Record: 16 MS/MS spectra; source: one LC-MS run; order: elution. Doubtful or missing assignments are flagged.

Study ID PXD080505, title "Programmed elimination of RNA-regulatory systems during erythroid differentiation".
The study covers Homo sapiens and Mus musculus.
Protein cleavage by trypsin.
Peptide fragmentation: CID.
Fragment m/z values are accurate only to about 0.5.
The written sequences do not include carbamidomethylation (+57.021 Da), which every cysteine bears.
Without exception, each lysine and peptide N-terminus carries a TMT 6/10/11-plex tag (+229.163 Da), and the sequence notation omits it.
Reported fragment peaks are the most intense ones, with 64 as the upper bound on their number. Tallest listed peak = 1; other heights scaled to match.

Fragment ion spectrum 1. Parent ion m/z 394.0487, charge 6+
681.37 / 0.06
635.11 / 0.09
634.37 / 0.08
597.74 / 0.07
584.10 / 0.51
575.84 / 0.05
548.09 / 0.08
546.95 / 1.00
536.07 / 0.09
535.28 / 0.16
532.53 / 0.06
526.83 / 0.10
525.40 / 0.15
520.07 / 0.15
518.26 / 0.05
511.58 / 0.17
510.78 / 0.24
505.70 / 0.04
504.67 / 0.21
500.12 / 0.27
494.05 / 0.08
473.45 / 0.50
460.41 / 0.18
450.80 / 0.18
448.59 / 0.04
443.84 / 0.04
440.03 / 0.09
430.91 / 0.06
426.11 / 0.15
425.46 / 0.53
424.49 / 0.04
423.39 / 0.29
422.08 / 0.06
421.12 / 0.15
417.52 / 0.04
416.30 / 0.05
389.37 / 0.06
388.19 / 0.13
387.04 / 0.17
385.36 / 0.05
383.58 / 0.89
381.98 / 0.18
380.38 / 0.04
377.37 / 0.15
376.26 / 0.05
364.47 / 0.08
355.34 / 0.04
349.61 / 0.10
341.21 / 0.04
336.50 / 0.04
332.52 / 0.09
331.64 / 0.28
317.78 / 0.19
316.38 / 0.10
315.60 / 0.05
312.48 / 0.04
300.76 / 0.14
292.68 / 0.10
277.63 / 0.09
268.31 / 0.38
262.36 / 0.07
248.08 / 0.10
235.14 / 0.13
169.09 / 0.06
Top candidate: ASHHPADFTPAVHASLDK
Probability correct: 99%
Identified fragments: y1 at 376.26, y8^2 at 535.28, y9^2 at 584.10, y12^3 at 510.78, b3 at 525.40, b4^2 at 331.64, b7^2 at 473.45, b8^2 at 546.95

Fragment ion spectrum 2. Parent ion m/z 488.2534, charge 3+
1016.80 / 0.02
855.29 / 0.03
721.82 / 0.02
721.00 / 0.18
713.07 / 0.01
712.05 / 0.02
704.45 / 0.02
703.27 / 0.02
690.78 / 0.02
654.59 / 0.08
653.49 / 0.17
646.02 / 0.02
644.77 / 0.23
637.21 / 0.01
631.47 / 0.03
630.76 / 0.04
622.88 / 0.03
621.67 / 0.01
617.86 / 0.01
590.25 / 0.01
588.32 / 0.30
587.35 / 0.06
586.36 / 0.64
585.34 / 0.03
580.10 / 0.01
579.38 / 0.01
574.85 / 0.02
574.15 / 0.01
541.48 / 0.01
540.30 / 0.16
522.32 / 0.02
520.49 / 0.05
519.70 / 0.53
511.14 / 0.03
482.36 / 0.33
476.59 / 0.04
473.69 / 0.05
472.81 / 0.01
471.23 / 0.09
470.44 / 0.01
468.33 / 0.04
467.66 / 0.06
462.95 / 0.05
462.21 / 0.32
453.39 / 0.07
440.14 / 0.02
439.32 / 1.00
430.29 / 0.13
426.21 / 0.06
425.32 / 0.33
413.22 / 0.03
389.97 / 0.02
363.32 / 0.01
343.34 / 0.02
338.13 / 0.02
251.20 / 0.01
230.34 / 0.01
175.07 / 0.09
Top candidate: LQDVTDDHIR with a sodium ion in place of a proton (+21.982 Da) (unlocalised)
Probability correct: 90%
Identified fragments: y1 at 175.07, y3 at 425.32, y4 at 540.30, y7^2 at 439.32, b2 at 471.23, b3 at 586.36, b6^2 at 462.21, b7^2 at 519.70, b8^2 at 588.32, b9^2 at 644.77, y7-18^2 at 430.29, prec-18^3 at 482.36, y3 iso1 at 426.21, y4 iso1 at 541.48, b3 iso1 at 587.35

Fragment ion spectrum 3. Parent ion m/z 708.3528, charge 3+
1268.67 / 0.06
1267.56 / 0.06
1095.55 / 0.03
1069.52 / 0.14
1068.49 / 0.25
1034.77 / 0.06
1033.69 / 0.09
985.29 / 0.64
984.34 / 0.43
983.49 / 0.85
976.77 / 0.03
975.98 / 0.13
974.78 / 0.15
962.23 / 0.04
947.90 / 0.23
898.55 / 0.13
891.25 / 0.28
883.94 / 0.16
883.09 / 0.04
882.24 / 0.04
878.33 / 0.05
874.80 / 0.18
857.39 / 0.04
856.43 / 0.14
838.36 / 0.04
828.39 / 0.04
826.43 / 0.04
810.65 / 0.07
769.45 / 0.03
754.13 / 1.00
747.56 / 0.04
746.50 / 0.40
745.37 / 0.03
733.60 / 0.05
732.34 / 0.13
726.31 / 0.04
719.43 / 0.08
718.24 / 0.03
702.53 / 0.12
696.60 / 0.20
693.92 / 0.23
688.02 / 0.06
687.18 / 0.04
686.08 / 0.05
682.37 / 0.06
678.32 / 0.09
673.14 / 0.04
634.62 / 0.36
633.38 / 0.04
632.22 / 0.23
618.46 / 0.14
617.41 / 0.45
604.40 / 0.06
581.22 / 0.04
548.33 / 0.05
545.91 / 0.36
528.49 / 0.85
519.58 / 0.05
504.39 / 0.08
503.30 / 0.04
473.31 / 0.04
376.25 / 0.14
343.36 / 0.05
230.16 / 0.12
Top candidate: unidentified

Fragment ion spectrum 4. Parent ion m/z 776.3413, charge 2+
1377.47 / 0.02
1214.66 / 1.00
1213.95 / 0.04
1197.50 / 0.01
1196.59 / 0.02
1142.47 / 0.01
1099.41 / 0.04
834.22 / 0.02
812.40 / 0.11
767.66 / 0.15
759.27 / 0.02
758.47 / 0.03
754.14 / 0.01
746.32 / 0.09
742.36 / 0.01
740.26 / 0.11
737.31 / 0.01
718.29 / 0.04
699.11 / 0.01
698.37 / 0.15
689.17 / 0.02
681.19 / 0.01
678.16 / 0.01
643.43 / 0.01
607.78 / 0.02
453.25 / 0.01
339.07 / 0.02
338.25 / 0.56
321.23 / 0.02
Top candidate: NMQDMVEDYR + a sodium ion in place of a proton (+21.982 Da) (site open)
Probability correct: 90%
Identified fragments: y2 at 338.25, y3 at 453.25, y6 at 812.40, b4 at 740.26, b7 at 1099.41, b8 at 1214.66, y2-17 at 321.23, b8-18 at 1196.59, prec-18^2 at 767.66

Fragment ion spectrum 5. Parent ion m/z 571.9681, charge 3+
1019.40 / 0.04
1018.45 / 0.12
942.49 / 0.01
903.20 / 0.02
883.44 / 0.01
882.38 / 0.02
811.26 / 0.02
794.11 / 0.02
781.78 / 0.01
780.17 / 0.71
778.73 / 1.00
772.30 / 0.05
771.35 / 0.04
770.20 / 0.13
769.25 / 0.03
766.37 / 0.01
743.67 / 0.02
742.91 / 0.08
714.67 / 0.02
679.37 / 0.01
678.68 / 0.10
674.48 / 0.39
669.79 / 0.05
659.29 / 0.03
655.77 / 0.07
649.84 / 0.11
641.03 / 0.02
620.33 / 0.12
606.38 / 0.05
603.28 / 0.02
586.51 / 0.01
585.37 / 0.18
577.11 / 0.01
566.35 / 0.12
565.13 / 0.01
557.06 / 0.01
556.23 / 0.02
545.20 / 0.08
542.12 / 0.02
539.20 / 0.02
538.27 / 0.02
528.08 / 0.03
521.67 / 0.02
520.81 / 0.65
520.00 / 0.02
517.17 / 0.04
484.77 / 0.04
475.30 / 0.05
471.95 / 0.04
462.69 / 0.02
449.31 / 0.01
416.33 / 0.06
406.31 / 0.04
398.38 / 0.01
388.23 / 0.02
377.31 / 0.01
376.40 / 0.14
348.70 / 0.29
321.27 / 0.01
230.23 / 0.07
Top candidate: GEENLMDAQVK + a sodium ion in place of a proton (+21.982 Da) (site open)
Probability correct: 90%
Identified fragments: y1 at 376.40, y2 at 475.30, y3 at 603.28, y4 at 674.48, y5 at 811.26, y5^2 at 406.31, y6^2 at 471.95, y9^2 at 649.84, y10^2 at 714.67, b2 at 416.33, b3 at 545.20, b4 at 659.29, b5 at 772.30, b7^2 at 520.81, b9^2 at 620.33, b10^2 at 669.79, a3 at 517.17, y8^2 or y3-18 at 585.37, prec-18^3 at 566.35, y1 iso1 at 377.31

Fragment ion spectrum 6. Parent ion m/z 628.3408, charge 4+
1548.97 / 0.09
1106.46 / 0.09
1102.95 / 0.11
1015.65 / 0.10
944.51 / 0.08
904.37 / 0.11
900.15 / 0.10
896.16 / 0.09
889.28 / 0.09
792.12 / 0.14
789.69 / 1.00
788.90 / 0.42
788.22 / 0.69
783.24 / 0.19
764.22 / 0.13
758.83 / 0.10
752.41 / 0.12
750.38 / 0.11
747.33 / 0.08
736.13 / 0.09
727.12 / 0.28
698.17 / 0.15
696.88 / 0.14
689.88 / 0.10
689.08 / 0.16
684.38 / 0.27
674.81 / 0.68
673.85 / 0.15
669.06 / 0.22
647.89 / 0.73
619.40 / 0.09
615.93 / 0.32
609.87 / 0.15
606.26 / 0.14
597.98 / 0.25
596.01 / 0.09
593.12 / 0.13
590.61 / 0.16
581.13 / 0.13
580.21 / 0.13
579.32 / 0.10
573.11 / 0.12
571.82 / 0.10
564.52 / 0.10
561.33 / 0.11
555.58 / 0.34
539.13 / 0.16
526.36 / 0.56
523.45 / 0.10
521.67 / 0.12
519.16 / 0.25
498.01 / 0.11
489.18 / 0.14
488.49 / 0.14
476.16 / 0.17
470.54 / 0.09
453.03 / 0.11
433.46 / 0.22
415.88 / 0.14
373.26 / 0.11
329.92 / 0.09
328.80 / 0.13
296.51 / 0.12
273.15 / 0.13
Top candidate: no confident match

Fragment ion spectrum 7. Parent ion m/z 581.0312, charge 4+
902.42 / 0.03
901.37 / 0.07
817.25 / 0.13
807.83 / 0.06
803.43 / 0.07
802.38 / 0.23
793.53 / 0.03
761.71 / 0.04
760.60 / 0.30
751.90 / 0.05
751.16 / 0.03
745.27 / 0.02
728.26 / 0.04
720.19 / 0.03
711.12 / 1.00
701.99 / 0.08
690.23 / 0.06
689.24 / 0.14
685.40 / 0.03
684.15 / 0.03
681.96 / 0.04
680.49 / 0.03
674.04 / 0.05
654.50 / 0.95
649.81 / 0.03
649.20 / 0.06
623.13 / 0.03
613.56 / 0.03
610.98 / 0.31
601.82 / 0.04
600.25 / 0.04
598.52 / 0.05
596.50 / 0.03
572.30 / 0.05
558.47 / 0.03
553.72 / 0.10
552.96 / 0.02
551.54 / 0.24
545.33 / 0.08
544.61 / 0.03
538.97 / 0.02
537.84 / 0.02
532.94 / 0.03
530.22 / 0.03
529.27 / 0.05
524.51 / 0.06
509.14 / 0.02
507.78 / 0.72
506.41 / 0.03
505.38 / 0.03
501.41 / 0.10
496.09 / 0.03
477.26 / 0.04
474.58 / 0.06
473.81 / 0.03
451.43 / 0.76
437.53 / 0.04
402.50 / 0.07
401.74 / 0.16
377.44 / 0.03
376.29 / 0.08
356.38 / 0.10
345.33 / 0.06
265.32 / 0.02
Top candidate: EAVCIVLSDDTCSDEK with a sodium ion in place of a proton (+21.982 Da); the site is not settled
Probability correct: 90%
Identified fragments: y1 at 376.29, y2 at 505.38, y7^2 at 553.72, y8^2 at 610.98, y9^2 at 654.50, y10^2 at 711.12, y11^2 at 760.60, y12^2 at 817.25, b3 at 529.27, b4 at 689.24, b5 at 802.38, b5^2 at 401.74, b6 at 901.37, b6^2 at 451.43, b7^2 at 507.78, b8^2 at 551.54, y10-18^2 at 701.99, a3 at 501.41, y1 iso1 at 377.44, b4 iso1 at 690.23, b5 iso1 at 803.43, b6 iso1 at 902.42

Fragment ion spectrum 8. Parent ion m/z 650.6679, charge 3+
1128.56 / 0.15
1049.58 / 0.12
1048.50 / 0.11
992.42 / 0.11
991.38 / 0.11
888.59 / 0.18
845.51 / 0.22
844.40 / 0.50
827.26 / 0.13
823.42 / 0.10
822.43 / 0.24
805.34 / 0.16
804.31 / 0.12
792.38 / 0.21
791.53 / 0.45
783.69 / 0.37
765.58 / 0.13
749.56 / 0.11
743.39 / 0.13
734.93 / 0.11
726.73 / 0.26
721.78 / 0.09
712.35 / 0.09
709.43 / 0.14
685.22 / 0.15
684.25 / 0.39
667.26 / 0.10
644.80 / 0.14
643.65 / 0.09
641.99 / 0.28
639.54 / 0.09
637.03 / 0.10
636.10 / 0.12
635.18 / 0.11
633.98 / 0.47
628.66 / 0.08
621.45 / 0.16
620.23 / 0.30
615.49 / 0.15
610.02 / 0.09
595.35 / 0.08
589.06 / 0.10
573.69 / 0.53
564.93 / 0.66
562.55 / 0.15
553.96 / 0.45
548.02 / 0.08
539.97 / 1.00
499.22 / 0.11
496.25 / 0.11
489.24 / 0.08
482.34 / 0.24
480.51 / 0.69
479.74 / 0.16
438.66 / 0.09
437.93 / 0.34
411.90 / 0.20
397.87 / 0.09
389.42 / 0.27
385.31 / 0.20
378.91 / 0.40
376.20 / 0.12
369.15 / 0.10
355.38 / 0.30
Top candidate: unidentified

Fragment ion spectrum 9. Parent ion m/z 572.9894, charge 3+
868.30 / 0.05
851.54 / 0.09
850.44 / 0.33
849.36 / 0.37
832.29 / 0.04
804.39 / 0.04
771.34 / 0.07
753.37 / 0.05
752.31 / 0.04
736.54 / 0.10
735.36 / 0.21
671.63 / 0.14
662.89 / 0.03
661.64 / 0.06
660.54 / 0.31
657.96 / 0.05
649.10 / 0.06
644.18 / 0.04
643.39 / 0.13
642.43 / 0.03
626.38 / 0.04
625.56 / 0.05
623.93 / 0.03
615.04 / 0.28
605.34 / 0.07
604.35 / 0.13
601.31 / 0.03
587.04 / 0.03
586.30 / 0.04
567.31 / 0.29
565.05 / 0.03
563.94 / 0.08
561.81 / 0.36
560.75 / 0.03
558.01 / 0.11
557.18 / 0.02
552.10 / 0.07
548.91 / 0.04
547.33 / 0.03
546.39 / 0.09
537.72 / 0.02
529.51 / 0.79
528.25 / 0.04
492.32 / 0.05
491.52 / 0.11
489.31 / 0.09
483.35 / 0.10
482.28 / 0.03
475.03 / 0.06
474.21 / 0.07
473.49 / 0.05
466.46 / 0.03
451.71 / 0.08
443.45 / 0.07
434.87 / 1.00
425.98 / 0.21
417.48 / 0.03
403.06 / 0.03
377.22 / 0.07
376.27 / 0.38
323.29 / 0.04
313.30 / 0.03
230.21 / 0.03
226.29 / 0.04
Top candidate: NFLMNPQN[Ammonia-loss]GLK
Probability correct: 45%
Next best: NFLMNPQ[Ammonia-loss]NGLK (30%); something else (25%)
Positional isomers that this scan does not fully resolve.
Identified fragments (top candidate): y1 at 376.27, y2 at 489.31, y3 at 546.39, y4 at 643.39, y6^2 at 434.87, b3 at 604.35, b4 at 735.36, b5 at 849.36, b9^2 at 615.04, b10^2 at 671.63, prec-18^3 at 567.31, y1 iso1 at 377.22, y3 iso1 at 547.33, b3 iso1 at 605.34, b4 iso1 at 736.54

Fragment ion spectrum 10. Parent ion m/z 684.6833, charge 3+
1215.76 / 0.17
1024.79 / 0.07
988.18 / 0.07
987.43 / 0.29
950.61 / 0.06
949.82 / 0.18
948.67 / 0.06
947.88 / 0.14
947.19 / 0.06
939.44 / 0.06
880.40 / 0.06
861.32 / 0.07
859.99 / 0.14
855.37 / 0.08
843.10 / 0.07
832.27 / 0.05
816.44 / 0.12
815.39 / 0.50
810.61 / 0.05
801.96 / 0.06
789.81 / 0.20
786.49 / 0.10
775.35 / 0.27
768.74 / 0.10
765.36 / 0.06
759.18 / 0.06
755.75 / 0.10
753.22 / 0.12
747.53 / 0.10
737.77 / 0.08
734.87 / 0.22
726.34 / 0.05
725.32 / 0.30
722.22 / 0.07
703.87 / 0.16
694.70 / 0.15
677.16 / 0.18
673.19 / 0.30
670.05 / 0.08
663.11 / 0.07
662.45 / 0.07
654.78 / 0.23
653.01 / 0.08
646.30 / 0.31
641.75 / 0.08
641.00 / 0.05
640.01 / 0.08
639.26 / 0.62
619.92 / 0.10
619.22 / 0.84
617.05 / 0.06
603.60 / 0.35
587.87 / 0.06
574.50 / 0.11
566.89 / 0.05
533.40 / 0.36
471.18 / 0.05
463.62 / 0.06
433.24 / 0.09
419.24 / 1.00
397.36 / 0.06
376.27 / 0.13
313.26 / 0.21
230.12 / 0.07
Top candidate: LMGDEPDLDPDINK with a sodium ion in place of a proton (+21.982 Da) (unlocalised)
Probability correct: 90%
Identified fragments: y1 at 376.27, y3 at 603.60, y5 at 815.39, y7^2 at 533.40, y9^2 at 639.26, y10^2 at 703.87, y12^2 at 789.81, b4 at 646.30, b5 at 775.35, b7 at 987.43, b9^2 at 619.22, b11^2 at 725.32, y5 iso1 at 816.44

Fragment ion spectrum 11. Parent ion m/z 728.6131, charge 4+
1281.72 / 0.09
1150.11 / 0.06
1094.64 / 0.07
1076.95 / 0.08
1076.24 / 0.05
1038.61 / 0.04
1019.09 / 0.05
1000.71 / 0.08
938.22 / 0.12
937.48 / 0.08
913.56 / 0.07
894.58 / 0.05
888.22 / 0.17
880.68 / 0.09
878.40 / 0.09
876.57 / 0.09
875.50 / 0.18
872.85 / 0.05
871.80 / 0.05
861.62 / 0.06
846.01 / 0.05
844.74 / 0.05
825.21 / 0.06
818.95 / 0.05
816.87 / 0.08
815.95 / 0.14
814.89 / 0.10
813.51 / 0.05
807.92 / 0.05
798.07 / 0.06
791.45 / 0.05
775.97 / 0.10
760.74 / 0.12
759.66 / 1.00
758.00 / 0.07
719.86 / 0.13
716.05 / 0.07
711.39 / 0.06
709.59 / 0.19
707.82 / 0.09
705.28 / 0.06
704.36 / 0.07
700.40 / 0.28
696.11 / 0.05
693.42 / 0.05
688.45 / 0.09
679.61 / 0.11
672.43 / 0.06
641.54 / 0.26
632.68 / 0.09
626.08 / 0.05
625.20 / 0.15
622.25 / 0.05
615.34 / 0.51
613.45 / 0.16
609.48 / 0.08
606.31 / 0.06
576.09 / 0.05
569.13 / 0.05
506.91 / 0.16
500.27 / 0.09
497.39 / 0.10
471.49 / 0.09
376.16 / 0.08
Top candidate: no peptide assigned

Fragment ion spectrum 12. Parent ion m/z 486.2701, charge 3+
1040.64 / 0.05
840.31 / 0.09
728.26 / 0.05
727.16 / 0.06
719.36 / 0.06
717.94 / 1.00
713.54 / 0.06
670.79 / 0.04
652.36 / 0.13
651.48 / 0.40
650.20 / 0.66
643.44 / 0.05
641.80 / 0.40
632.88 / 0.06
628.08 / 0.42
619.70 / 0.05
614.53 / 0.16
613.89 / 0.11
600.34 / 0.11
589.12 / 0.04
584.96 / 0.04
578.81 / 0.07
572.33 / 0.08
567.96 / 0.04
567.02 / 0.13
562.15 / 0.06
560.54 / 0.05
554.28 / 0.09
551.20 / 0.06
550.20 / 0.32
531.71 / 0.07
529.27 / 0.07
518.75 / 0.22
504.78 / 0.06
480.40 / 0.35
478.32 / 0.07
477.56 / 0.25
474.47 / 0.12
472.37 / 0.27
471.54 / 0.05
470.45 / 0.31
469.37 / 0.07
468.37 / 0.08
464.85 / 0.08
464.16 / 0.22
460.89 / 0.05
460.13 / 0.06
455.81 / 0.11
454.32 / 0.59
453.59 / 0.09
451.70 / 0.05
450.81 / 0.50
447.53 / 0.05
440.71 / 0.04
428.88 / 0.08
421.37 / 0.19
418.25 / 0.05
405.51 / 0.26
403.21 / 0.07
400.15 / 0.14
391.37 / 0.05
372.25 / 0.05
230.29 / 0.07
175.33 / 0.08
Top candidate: AVSILGDEVFR with a sodium ion in place of a proton (+21.982 Da) (unlocalised)
Probability correct: 90%
Identified fragments: y3 at 421.37, y4 at 550.20, y9^2 at 529.27, y10^2 at 578.81, b2 at 400.15, b4 at 600.34, b5 at 713.54, b7^2 at 454.32, b8^2 at 518.75, b10^2 at 641.80, y3-18 at 403.21, y7-17 at 840.31, a2 at 372.25, a4 at 572.33, prec-18^3 at 480.40, y4 iso1 at 551.20

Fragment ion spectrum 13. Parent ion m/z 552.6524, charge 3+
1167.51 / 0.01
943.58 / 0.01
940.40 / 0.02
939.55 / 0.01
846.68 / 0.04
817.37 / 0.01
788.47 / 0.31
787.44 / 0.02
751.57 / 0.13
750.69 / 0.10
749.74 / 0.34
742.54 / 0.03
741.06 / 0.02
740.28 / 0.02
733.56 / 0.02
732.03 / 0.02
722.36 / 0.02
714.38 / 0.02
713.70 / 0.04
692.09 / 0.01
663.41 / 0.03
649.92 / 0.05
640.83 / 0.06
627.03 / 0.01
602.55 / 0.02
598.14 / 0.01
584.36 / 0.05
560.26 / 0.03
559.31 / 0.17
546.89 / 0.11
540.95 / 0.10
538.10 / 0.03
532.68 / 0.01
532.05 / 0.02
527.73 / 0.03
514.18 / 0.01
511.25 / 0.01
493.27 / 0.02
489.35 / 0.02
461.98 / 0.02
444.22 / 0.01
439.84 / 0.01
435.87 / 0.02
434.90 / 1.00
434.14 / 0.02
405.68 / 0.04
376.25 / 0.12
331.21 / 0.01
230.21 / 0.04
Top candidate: TLDNDIMLIK + a sodium ion in place of a proton (+21.982 Da) (site open)
Probability correct: 90%
Identified fragments: y1 at 376.25, y2 at 489.35, y5 at 846.68, y9^2 at 663.41, b3 at 559.31, b5^2 at 405.68, b7^2 at 527.73, b9^2 at 640.83, prec-18^3 at 546.89, b3 iso1 at 560.26

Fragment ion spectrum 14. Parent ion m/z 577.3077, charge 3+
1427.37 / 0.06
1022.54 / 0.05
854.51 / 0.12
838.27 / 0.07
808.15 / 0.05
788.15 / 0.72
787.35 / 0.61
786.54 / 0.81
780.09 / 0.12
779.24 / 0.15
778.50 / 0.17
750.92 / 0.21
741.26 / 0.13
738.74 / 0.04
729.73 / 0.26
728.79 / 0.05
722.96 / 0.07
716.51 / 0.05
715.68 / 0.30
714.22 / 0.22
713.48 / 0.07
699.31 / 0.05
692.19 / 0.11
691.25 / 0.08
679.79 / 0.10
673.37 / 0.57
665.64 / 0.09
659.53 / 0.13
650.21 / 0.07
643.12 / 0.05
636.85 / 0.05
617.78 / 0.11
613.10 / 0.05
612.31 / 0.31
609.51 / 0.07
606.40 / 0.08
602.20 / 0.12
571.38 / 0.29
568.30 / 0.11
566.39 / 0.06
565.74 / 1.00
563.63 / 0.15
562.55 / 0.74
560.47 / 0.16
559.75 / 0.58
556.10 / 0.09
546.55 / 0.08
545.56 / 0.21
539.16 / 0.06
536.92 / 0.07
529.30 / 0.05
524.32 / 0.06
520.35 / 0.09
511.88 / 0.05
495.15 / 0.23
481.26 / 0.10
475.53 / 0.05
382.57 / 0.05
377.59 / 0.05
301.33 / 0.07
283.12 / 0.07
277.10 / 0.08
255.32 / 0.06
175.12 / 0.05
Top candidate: AAFTAFEEVQLPR with a sodium ion in place of a proton (+21.982 Da) (unlocalised)
Probability correct: 90%
Identified fragments: y1 at 175.12, y5 at 612.31, y6 at 741.26, y8^2 at 520.35, y9^2 at 556.10, y10^2 at 606.40, y11^2 at 679.79, y12^2 at 715.68, b1 at 301.33, b5 at 691.25, b6 at 838.27, b8^2 at 559.75, b9^2 at 609.51, b10^2 at 673.37, b11^2 at 729.73, b12^2 at 778.50, y8-17 at 1022.54, b4-18 at 602.20, b7^2 or y4-18 at 495.15, prec-18^3 at 571.38

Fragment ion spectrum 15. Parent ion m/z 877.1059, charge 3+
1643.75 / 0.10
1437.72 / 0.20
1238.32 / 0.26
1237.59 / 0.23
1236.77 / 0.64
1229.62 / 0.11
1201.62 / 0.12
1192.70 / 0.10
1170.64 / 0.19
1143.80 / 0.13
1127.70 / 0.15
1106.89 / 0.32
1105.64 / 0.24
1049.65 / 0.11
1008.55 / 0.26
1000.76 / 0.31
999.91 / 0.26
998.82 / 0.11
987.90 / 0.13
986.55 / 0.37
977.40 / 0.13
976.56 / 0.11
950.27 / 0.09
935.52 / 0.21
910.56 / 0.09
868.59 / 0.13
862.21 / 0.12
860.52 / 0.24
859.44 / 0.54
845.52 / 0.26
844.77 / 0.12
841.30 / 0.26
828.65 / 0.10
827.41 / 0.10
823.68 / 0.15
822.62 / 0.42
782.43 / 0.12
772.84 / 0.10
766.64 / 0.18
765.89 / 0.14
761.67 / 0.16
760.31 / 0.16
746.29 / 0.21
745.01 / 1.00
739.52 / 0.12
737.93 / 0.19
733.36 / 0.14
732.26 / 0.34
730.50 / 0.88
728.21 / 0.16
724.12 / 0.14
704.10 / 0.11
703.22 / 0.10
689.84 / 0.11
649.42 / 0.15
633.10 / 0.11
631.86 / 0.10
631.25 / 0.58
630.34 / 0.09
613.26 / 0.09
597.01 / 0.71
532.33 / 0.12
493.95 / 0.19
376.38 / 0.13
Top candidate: unknown

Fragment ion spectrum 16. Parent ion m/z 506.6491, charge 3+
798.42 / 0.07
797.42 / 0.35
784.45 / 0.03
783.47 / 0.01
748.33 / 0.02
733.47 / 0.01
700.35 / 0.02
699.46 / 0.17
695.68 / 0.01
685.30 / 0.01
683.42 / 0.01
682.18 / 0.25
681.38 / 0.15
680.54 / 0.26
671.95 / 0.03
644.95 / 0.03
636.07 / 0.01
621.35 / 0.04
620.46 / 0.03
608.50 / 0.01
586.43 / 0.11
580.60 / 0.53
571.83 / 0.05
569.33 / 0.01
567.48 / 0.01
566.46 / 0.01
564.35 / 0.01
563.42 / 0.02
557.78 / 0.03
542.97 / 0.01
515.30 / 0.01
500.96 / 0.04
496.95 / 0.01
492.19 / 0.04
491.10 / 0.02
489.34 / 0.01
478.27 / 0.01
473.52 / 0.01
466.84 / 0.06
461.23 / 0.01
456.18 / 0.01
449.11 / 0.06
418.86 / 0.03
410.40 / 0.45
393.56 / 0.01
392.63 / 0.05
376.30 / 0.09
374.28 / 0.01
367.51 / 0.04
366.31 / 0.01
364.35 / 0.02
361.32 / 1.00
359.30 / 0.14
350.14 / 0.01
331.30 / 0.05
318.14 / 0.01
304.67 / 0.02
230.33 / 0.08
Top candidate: EPILDLPLK + a sodium ion in place of a proton (+21.982 Da) (site open)
Probability correct: 90%
Identified fragments: y1 at 376.30, y3 at 586.43, y4 at 699.46, y5^2 at 418.86, y8^2 at 580.60, b5^2 at 410.40, a1 at 331.30, b1 or y1-17 at 359.30, y4 iso1 at 700.35